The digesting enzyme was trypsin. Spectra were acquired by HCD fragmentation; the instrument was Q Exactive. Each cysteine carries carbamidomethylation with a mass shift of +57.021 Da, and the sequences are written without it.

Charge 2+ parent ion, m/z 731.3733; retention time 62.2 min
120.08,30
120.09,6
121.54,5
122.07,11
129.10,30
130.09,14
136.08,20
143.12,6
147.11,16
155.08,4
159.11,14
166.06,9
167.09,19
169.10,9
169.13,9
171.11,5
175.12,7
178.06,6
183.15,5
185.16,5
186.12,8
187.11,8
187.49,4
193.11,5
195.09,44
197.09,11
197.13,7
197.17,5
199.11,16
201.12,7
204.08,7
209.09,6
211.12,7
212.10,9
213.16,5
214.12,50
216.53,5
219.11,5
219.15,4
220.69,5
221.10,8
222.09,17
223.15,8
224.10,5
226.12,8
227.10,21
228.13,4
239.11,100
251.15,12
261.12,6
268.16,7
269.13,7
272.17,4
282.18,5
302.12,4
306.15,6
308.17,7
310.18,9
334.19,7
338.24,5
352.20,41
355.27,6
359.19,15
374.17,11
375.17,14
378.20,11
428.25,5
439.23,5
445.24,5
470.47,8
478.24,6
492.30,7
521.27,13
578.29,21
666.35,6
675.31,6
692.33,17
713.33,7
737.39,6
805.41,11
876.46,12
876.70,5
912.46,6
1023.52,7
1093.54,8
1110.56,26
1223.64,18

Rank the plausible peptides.
THLSFALNGPNYK 90%

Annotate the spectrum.
* 147.11 = y1
* 310.18 = y2
* 521.27 = y4
* 578.29 = y5
* 692.33 = y6
* 805.41 = y7
* 876.46 = y8
* 1023.52 = y9
* 1110.56 = y10
* 1223.64 = y11
* 239.11 = b2
* 352.20 = b3
* 439.23 = b4
* 129.10 = y1-H2O
* 130.09 = y1-NH3
* 675.31 = y6-NH3
* 1093.54 = y10-NH3
* 221.10 = b2-H2O
* 334.19 = b3-H2O
* 211.12 = a2
* 269.13 = int(NGP)
* 306.15 = int(SFA)
* 120.08 = imm. F
* 136.08 = imm. Y

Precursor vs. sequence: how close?
The calculated m/z equals 731.3779; accordingly, the error equals -6.3 ppm.